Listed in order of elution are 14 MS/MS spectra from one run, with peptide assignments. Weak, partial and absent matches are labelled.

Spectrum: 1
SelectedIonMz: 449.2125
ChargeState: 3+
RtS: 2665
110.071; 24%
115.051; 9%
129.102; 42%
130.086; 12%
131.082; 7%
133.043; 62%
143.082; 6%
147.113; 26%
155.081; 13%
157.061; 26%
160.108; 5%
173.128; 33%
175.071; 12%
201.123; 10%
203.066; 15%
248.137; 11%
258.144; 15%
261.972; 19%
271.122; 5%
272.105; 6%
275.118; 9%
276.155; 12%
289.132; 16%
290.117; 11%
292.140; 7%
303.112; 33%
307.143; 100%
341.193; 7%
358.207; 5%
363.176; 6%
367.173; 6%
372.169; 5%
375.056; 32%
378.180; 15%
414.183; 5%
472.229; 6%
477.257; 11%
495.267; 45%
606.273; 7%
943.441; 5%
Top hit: SDTVLSHSGADEK 99%
Modified residues: none
Termini: one end was not made by the enzyme
Residues whose order the peaks leave open: S1-D2, T3-V4, L5-S6, S8-D11
Peak identities:
  110.071 Imm-H
  129.102 y1-H2O
  130.086 y1-NH3
  147.113 y1
  175.071 a2
  203.066 b2
  258.144 y2-H2O
  276.155 y2
  372.169 y7++
  472.229 y9++
  606.273 y6
  943.441 y9

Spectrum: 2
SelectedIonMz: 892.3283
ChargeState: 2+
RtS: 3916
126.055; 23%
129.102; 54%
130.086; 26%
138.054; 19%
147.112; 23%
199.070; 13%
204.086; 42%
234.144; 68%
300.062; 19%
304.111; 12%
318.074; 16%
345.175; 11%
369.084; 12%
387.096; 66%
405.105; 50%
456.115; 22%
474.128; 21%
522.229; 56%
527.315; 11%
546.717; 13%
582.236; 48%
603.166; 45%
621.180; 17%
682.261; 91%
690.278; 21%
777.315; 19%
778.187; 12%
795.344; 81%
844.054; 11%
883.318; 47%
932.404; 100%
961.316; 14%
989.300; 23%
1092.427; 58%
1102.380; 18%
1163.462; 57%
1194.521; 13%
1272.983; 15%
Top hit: C[+39.9949]SSSSEAC[+57.0215]HLC[+57.0215]C[+57.0215]QSK 75%
Peak identities:
  129.102 y1-H2O
  130.086 y1-NH3
  147.112 y1
  234.144 y2
  300.062 b3-H2O
  304.111 internal-SSE
  318.074 b3
  345.175 y3-NH3
  387.096 b4-H2O
  405.105 b4
  474.128 b5-H2O
  522.229 y4
  546.717 y8++
  582.236 y9++
  603.166 b6-H2O
  621.180 b6
  682.261 y5
  690.278 y11++
  777.315 y13++
  795.344 y6
  883.318 precursor-H2O++
  932.404 y7
  989.300 b9
  1092.427 y8
  1102.380 b10
  1163.462 y9

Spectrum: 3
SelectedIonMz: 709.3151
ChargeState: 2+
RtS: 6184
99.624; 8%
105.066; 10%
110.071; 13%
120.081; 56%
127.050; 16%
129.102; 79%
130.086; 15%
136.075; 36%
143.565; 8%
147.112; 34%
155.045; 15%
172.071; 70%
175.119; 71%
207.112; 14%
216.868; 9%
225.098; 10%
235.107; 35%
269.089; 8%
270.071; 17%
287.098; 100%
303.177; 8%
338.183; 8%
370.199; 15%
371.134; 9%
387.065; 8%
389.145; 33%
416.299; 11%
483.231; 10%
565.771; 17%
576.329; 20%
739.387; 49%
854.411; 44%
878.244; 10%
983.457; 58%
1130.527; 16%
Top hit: GNDFEDYC[+57.0215]LKR via the M+1 peak 99%
Modified residues: carbamidomethylation on C8
Residues whose order the peaks leave open: G1-N2, L9-K10
Peak identities:
  120.081 Imm-F
  136.075 Imm-Y
  155.045 b2-NH3
  172.071 b2
  175.119 y1
  269.089 b3-H2O
  270.071 b3-NH3
  287.098 b3
  370.199 y5++
  416.299 y3
  483.231 y7-H2O++
  565.771 y8++
  576.329 y4
  739.387 y5
  854.411 y6
  983.457 y7
  1130.527 y8

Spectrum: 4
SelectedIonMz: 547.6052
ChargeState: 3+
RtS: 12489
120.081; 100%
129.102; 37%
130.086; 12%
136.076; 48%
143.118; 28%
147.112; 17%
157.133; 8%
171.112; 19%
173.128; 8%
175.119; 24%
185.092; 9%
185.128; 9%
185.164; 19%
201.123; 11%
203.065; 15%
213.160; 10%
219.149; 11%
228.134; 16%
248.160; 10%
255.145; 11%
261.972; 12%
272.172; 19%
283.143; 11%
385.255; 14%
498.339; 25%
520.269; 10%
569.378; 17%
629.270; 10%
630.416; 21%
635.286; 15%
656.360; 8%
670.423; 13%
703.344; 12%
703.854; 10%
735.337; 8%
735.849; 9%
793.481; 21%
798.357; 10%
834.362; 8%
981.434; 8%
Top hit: GGILAEGPFYDASTNK via the M+1 peak 80%
Peak identities:
  120.081 Imm-F
  129.102 y1-H2O
  130.086 y1-NH3
  136.076 Imm-Y
  147.112 y1
  228.134 b3
  520.269 y5
  798.357 y7

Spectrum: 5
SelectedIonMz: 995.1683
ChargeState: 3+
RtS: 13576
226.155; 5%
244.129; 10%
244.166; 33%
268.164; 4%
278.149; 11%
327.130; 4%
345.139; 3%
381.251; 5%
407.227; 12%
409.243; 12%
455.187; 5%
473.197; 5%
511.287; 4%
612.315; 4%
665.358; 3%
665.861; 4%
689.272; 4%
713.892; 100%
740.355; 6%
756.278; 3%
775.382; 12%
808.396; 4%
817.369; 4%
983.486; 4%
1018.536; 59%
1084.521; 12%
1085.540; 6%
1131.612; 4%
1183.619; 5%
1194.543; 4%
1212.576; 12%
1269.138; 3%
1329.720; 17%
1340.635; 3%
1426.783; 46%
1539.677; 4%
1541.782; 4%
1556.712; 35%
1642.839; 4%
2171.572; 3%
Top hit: TAASDQDKPAVQQTDPPTIPIC[+57.0215]QLYPK via the M+1 peak 99%
Modified residues: carbamidomethylation on C22
Residues whose order the peaks leave open: T1-A3, S4-D5, Q6-D7, P9-V11, P17-T18, P20-I21, C22-L24, P26-K27
Peak identities:
  226.155 y2-H2O
  244.129 b3
  244.166 y2
  268.164 internal-PAV
  327.130 internal-QTD-H2O
  345.139 internal-QTD
  407.227 y3
  409.243 internal-PPTI
  473.197 internal-QQTD
  612.315 internal-PIC[+57.0215]QL
  665.358 y11++
  665.861 y11++ isotope
  689.272 b7
  713.892 y12++
  775.382 internal-PIC[+57.0215]QLY
  808.396 y6
  817.369 b8
  1018.536 y8
  1084.521 b11
  1131.612 y9
  1212.576 b12
  1269.138 y22++
  1329.720 y11
  1340.635 b13
  1426.783 y12
  1539.677 b15-NH3
  1541.782 y13
  1556.712 b15
  1642.839 y14

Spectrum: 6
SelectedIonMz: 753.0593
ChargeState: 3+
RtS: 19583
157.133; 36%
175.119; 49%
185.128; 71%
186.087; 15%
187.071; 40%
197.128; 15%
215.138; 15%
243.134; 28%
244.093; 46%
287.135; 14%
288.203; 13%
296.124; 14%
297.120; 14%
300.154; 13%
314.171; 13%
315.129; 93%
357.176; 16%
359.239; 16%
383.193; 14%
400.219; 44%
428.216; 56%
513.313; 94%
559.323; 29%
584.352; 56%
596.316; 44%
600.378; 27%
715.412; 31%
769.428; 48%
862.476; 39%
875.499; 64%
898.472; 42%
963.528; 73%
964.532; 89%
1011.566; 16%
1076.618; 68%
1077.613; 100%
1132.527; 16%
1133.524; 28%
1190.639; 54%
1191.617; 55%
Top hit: QFIGISNNEELIENAAPQLR via the M+1 peak 90%
Modified residues: none
Residues whose order the peaks leave open: Q1-I5, S6-E10, N14-A15, P17-Q18
Peak identities:
  175.119 y1
  288.203 y2
  297.120 internal-ENA-H2O
  315.129 internal-ENA
  357.176 internal-IEN
  428.216 internal-IENA
  513.313 y4
  559.323 b5
  584.352 y5
  769.428 y7
  898.472 y8
  1011.566 y9
  1132.527 b10
  1133.524 b10 isotope

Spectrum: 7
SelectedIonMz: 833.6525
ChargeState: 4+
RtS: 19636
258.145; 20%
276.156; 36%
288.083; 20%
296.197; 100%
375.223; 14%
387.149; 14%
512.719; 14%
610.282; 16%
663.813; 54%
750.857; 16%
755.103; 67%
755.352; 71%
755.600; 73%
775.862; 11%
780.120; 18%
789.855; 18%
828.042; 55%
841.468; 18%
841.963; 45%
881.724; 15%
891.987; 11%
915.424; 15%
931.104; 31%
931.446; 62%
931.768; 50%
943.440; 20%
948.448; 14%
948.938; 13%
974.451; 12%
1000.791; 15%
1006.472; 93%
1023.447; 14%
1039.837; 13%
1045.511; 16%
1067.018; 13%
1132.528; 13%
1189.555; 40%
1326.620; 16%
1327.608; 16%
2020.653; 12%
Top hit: ITVPEGGASNC[+57.0215]LHVN[+0.9840]DNIIHGSPSEIEDVEK 40% or ITVPEGGASNC[+57.0215]LHVNDNIIHGSPSEIEDVEK via the M+1 peak 25% or ITVPEGGASNC[+57.0215]LHVNDN[+0.9840]IIHGSPSEIEDVEK 15%
Peak identities, taking the likeliest candidate:
  258.145 y2-H2O
  276.156 y2
  296.197 b3-H2O
  375.223 y3
  663.813 y12++
  755.352 y28++++
  755.600 y28++++ isotope
  775.862 b15++
  780.120 y29++++
  931.446 y26+++
  948.448 y8
  948.938 y17++
  974.451 y27+++
  1039.837 y29+++
  1045.511 y9
  1067.018 y19++
  1132.528 y10
  1189.555 y11
  1326.620 y12

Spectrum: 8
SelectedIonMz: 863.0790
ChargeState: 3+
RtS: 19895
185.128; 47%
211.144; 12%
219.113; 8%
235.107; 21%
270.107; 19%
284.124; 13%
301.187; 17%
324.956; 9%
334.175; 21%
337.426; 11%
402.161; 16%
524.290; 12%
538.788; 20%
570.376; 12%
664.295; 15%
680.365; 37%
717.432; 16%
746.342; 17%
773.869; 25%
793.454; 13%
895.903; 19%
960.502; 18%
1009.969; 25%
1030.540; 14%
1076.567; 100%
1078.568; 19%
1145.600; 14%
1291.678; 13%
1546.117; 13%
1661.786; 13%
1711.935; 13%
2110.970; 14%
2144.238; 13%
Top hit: DANTYVVGSC[+57.0215]GADSIPADLGVTFTR via the M+1 peak 90%
Modified residues: carbamidomethylation on C10
Residues whose order the peaks leave open: D1-T4, Y5-V6, V7-I15, P16-D18, G20-V21, T22-R25
Peak identities:
  284.124 internal-PAD
  402.161 b4
  524.290 y4
  538.788 y10++
  664.295 b6
  680.365 y6
  746.342 b7-NH3
  793.454 y7
  1076.567 y10
  1661.786 y16-H2O

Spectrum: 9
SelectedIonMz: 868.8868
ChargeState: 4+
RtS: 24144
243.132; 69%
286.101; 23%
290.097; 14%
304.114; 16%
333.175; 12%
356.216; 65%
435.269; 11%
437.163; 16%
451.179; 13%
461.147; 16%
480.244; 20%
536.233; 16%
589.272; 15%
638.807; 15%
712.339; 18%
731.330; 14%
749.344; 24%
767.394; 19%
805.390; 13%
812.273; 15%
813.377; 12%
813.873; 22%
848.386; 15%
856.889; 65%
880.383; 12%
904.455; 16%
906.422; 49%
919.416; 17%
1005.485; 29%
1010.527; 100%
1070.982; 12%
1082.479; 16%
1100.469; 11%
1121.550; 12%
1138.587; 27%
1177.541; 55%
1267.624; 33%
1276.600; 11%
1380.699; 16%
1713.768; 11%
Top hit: SSEFQGIMGYTEDDVVSSDFVGDTHSSIFDAK via the M+2 peak 99%
Modified residues: none
Residues whose order the peaks leave open: S1-E3, Q5-I7, G9-Y10, T11-E12, D13-V15, S18-D19, G22-D23, S26-I28, D30-K32
Peak identities:
  286.101 b3-H2O
  290.097 internal-SSD
  304.114 b3
  333.175 y3
  437.163 internal-SSDF
  451.179 b4
  461.147 internal-TEDD
  480.244 y4
  589.272 y11++
  638.807 y12++
  712.339 y13++
  731.330 b7-H2O
  749.344 b7
  767.394 y7
  813.377 y15++
  813.873 y15++ isotope
  848.386 y16-NH3++
  856.889 y16++
  880.383 b8
  904.455 y8
  906.422 y17++
  1005.485 y9
  1070.982 y20++
  1100.469 b10
  1177.541 y11
  1276.600 y12

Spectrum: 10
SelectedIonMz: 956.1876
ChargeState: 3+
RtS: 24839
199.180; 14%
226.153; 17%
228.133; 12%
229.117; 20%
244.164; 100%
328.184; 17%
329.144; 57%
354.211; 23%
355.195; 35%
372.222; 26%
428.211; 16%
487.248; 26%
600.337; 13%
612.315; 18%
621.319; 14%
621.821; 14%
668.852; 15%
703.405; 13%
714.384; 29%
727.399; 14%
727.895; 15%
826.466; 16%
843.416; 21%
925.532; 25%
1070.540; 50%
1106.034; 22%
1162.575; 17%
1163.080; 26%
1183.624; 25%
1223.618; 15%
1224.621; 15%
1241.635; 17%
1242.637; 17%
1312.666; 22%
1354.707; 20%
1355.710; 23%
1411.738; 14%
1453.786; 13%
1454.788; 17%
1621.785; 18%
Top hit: KIIDEGGLVNDSIVVELINENLDQPK via the M+2 peak 90%
Modified residues: none
Residues whose order the peaks leave open: K1-L8, N10-S12, I18-N19, E20-N21, P25-K26
Peak identities:
  226.153 y2-H2O
  228.133 internal-IN
  229.117 internal-ID
  244.164 y2
  328.184 internal-VVE
  329.144 internal-VND
  354.211 y3-H2O
  355.195 y3-NH3
  372.222 y3
  487.248 y4
  600.337 y5
  612.315 b12-H2O++
  621.319 b12++
  621.821 b12++ isotope
  668.852 b13-H2O++
  727.399 b14++
  727.895 b14++ isotope
  826.466 b8
  843.416 y7
  925.532 b9
  1070.540 y9
  1183.624 y10
  1223.618 b12-H2O
  1224.621 b12-H2O isotope
  1241.635 b12
  1242.637 b12 isotope
  1312.666 y11
  1354.707 b13
  1355.710 b13 isotope
  1411.738 y12
  1453.786 b14
  1454.788 b14 isotope

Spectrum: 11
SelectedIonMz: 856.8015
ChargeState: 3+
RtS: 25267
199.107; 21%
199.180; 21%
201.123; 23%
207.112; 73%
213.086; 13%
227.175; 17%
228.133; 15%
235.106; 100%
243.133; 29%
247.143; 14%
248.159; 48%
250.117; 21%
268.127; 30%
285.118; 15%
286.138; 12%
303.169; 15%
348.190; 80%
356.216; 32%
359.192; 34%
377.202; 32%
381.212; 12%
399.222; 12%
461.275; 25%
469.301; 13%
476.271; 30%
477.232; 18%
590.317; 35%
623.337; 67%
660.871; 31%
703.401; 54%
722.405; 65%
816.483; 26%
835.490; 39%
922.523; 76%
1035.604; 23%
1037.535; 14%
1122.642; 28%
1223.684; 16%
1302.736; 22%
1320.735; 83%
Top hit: AYLLELLNSTEPTSLSLVFVETK via the M+1 peak 98%
Modified residues: none
Residues whose order the peaks leave open: A1-Y2, N8-E11, T22-K23
Peak identities:
  199.107 internal-PT
  199.180 internal-LL-CO
  201.123 internal-SL
  207.112 a2
  227.175 internal-LL
  228.133 internal-LN
  235.106 b2
  243.133 internal-LE
  247.143 internal-VF
  248.159 y2
  268.127 internal-PTS-H2O
  286.138 internal-PTS
  303.169 y5-H2O++
  348.190 b3
  356.216 internal-LLE
  359.192 y3-H2O
  377.202 y3
  399.222 internal-PTSL
  461.275 b4
  469.301 internal-LLEL
  476.271 y4
  477.232 internal-FVET
  590.317 b5
  623.337 y5
  660.871 y12++
  703.401 b6
  722.405 y6
  816.483 b7
  835.490 y7
  922.523 y8
  1035.604 y9
  1122.642 y10
  1223.684 y11
  1302.736 y12-H2O
  1320.735 y12

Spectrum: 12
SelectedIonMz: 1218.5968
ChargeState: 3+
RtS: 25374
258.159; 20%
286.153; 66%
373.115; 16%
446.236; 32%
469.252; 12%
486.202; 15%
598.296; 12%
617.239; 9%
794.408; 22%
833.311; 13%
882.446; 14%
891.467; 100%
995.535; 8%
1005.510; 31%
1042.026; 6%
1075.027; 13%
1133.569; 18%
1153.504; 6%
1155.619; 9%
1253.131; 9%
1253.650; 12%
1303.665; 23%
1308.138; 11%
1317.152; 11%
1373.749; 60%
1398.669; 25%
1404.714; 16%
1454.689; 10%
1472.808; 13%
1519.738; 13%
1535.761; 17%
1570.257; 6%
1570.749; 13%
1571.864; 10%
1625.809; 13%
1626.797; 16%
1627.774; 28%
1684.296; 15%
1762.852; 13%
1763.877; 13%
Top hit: VWLDTNQYQQDIANTVHGAEDVYETFN[+0.9840]LLVR via the M+1 peak 60%
Peak identities:
  258.159 a2
  286.153 b2
  882.446 y15++
  1075.027 y19++
  1155.619 y9
  1253.131 y22++
  1308.138 y23-H2O++
  1317.152 y23++
  1398.669 y24++
  1519.738 y26++
  1570.257 y27++
  1570.749 y27++ isotope
  1626.797 y14
  1627.774 y28++
  1684.296 y29++
  1763.877 y15

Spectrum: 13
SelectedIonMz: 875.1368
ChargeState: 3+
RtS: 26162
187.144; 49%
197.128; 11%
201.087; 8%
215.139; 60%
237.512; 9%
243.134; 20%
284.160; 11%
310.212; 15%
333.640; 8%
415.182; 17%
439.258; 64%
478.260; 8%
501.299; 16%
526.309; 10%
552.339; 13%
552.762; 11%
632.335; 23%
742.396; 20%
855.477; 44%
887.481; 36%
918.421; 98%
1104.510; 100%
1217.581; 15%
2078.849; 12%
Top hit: TLLDADLIPVIELLWGNN[+0.9840]SEQLR 55% or TLLDADLIPVIELLWGN[+0.9840]NSEQLR 35%
Peak identities, taking the likeliest candidate:
  187.144 a2
  197.128 b2-H2O
  215.139 b2
  243.134 internal-IE
  310.212 b3-H2O
  415.182 internal-LDAD
  552.339 internal-PVIEL
  552.762 y9++
  632.335 y5
  742.396 b7
  855.477 b8
  918.421 y8
  1104.510 y9
  1217.581 y10

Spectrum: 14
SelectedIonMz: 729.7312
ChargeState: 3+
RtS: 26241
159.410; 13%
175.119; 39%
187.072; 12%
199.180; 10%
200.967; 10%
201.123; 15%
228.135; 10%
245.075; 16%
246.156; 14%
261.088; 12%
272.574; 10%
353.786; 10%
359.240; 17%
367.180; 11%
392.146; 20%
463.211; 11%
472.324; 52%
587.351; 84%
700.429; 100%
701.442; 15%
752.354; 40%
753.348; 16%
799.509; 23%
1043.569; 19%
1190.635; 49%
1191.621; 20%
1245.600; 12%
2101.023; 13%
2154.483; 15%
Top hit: ENGELNILIFDEVLDLIAR via the M+1 peak 95%
Modified residues: none
Residues whose order the peaks leave open: E1-I9, D11-E12
Peak identities:
  175.119 y1
  187.072 internal-GE
  228.135 internal-LN
  245.075 internal-DE
  246.156 y2
  359.240 y3
  392.146 internal-FDE
  472.324 y4
  587.351 y5
  700.429 y6
  752.354 b7-H2O
  753.348 b7-NH3
  799.509 y7
  1043.569 y9
  1190.635 y10

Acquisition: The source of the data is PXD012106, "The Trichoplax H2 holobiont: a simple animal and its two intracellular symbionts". The biological material was derived from Trichoplax sp. H2. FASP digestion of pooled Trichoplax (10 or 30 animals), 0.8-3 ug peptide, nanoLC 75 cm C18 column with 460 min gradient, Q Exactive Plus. The protein sample was treated with trypsin for digestion. Fragmented using HCD.